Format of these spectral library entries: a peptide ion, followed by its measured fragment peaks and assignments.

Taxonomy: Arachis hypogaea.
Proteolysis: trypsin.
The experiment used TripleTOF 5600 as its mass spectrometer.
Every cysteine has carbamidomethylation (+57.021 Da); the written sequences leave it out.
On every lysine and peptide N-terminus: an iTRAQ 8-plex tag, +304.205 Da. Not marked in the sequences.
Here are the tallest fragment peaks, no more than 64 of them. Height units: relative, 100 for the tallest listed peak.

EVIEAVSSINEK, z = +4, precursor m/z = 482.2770
x: 102.06, relInt: 8.25, id: imm E; x: 110.07, relInt: 12.40
x: 136.08, relInt: 11.69; x: 141.10, relInt: 7.53
x: 143.10, relInt: 12.59; x: 143.12, relInt: 11.19
x: 145.10, relInt: 14.47; x: 147.11, relInt: 8.42
x: 169.13, relInt: 17.20; x: 171.11, relInt: 9.16
x: 173.13, relInt: 12.51; x: 185.16, relInt: 7.23
x: 201.09, relInt: 13.01; x: 201.18, relInt: 37.28
x: 203.18, relInt: 8.25; x: 219.19, relInt: 19.97
x: 223.20, relInt: 7.57; x: 243.14, relInt: 8.95
x: 254.15, relInt: 7.50; x: 258.15, relInt: 9.62, id: int(AVS)
x: 268.17, relInt: 11.18; x: 282.15, relInt: 8.25
x: 304.22, relInt: 8.23; x: 305.21, relInt: 17.42
x: 305.21, relInt: 13.04, id: tag ion; x: 314.16, relInt: 7.01
x: 344.17, relInt: 8.14; x: 376.24, relInt: 13.73
x: 395.21, relInt: 9.50; x: 406.25, relInt: 12.43, id: a1
x: 433.25, relInt: 8.98; x: 434.23, relInt: 30.08
x: 434.25, relInt: 100.00, id: b1; x: 451.31, relInt: 23.41
x: 451.32, relInt: 35.84, id: y1; x: 491.27, relInt: 39.23, id: y6(2+)
x: 492.29, relInt: 8.18; x: 505.32, relInt: 16.70
x: 505.34, relInt: 6.86, id: a2; x: 515.31, relInt: 7.46, id: b2-H2O
x: 533.32, relInt: 89.65, id: b2; x: 534.33, relInt: 8.25, id: b2 isotope
x: 553.32, relInt: 10.22; x: 576.37, relInt: 7.79
x: 580.38, relInt: 6.22, id: y2; x: 604.35, relInt: 19.97
x: 640.35, relInt: 17.07; x: 646.39, relInt: 17.85
x: 646.41, relInt: 19.91, id: b3; x: 646.42, relInt: 7.57
x: 658.38, relInt: 6.15; x: 677.37, relInt: 13.44, id: y3-NH3
x: 694.39, relInt: 15.81, id: y3; x: 694.43, relInt: 12.45
x: 703.41, relInt: 8.28; x: 703.43, relInt: 10.37
x: 775.41, relInt: 6.86; x: 775.46, relInt: 30.30, id: b4
x: 776.44, relInt: 8.89; x: 840.48, relInt: 13.12
x: 846.45, relInt: 7.01; x: 846.47, relInt: 18.73, id: b5
x: 911.50, relInt: 7.83; x: 912.51, relInt: 19.07
Probability: 99%